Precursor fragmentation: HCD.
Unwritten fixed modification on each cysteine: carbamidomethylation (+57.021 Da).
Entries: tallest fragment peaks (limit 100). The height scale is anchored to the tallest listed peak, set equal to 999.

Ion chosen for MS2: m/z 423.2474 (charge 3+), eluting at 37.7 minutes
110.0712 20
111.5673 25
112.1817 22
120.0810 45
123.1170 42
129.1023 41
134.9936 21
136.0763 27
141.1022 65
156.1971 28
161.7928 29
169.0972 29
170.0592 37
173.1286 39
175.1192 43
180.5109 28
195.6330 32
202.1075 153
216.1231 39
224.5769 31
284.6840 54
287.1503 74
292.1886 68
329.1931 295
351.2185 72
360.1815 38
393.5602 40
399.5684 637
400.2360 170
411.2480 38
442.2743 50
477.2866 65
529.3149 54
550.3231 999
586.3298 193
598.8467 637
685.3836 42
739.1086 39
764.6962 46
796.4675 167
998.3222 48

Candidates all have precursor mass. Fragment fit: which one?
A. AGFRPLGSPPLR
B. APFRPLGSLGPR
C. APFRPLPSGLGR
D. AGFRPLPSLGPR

Answer B: APFRPLGSLGPR. Totals of matched b and y ions: 2 for A, 9 for B, 6 for C and 5 for D.

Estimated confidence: secure, 99%
What each peak is:
ion	m/z
imm(F)	120.0810
a2	141.1022
b2	169.0972
y1	175.1192
y3	329.1931
y11+++	399.5684
y4	442.2743
y5	529.3149
y10++	550.3231
y6	586.3298
y11++	598.8467
y8	796.4675